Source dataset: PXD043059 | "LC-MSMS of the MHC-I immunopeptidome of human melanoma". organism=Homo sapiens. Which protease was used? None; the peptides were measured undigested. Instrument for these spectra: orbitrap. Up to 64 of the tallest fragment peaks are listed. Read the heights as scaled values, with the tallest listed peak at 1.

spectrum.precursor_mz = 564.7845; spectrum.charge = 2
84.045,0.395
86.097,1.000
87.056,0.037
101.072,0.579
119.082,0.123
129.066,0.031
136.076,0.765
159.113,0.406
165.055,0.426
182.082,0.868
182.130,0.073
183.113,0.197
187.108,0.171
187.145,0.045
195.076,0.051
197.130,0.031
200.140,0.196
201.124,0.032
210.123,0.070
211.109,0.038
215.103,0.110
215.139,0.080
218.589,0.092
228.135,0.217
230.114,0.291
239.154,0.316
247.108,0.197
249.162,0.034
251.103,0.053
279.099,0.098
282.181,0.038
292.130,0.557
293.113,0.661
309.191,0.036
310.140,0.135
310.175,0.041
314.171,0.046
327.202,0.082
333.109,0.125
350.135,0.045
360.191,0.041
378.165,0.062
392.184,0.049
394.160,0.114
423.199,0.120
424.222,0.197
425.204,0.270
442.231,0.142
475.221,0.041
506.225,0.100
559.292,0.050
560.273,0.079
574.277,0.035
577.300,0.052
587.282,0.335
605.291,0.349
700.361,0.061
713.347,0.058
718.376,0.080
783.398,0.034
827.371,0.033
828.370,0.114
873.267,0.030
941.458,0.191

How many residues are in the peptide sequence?
It contains 9 residues.

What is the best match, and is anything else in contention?
QVVDYLTQY (confident)

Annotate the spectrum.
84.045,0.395 Q-17 immonium
86.097,1.000 L/I immonium
87.056,0.037 n/a
101.072,0.579 a1
119.082,0.123 n/a
129.066,0.031 n/a
136.076,0.765 Y immonium
159.113,0.406 n/a
165.055,0.426 n/a
182.082,0.868 y1
182.130,0.073 n/a
183.113,0.197 n/a
187.108,0.171 int(VD-28)
187.145,0.045 int(LT-28)
195.076,0.051 n/a
197.130,0.031 int(LT-18)
200.140,0.196 a2
201.124,0.032 n/a
210.123,0.070 b2-18
211.109,0.038 b2-17
215.103,0.110 int(VD)
215.139,0.080 int(LT)
218.589,0.092 n/a
228.135,0.217 b2
230.114,0.291 int(TQ)
239.154,0.316 n/a
247.108,0.197 n/a
249.162,0.034 n/a
251.103,0.053 int(DY-28)
279.099,0.098 int(DY)
282.181,0.038 n/a
292.130,0.557 y2-18
293.113,0.661 y2-17
309.191,0.036 b3-18
310.140,0.135 y2
310.175,0.041 b3-17
314.171,0.046 int(VVD)
327.202,0.082 b3
333.109,0.125 n/a
350.135,0.045 n/a
360.191,0.041 n/a
378.165,0.062 int(VDY)
392.184,0.049 int(DYL)
394.160,0.114 y3-17
423.199,0.120 n/a
424.222,0.197 b4-18
425.204,0.270 b4-17
442.231,0.142 b4
475.221,0.041 n/a
506.225,0.100 n/a
559.292,0.050 n/a
560.273,0.079 n/a
574.277,0.035 n/a
577.300,0.052 a5
587.282,0.335 b5-18
605.291,0.349 b5
700.361,0.061 b6-18
713.347,0.058 n/a
718.376,0.080 b6
783.398,0.034 n/a
827.371,0.033 n/a
828.370,0.114 n/a
873.267,0.030 n/a
941.458,0.191 n/a

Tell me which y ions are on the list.
y1 and y2.

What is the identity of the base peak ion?
The peak at m/z 86.097 is L/I immonium: the immonium ion of leucine or isoleucine.

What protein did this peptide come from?
PAN2-PAN3 deadenylation complex catalytic subunit PAN2 (PAN2, Q504Q3), residues 1034 to 1042.